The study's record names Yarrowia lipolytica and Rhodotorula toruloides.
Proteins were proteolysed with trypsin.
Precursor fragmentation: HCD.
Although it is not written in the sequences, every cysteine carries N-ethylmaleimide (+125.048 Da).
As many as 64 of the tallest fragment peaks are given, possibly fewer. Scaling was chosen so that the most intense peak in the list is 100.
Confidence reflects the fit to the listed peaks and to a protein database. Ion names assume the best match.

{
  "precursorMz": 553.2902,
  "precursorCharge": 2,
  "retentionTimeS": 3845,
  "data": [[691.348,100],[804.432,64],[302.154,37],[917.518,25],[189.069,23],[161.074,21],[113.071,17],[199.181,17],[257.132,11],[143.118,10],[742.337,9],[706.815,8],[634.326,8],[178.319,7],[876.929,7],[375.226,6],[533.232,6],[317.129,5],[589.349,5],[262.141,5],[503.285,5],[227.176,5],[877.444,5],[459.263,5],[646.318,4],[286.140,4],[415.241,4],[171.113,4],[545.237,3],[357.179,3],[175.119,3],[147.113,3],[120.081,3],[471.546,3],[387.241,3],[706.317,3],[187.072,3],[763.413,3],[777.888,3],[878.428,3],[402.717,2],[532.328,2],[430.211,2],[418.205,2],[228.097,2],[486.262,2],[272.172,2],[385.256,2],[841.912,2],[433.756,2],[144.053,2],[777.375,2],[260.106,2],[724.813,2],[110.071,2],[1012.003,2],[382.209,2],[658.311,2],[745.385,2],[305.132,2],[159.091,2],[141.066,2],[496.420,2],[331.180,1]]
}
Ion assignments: 147.113 (y1) | 262.141 (y2) | 375.226 (y3) | 503.285 (y4) | 634.326 (y5) | 691.348 (y6) | 804.432 (y7) | 402.717 (y7++) | 917.518 (y8) | 459.263 (y8++) | 189.069 (b2) | 302.154 (b3) | 415.241 (b4) | 486.262 (y4-NH3) | 161.074 (a2) | 387.241 (a4) | 143.118 (internal-IG-CO) | 171.113 (internal-IG) | 199.181 (internal-LI-CO) | 227.176 (internal-LI) | 260.106 (internal-MQ) | 317.129 (internal-GMQ) | 357.179 (internal-QLD) | 430.211 (internal-IGMQ)
Possible sequences:
* GMLIGMQLDK [firm, 99%]
Calculated mass: 1104.5671 Da
Mass error: -1.2 ppm
Intensity explained: 71%
Bonds covered: 8 of 9
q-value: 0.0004
Observed mass: 1104.566 Da
Order taken from the database: G1-M2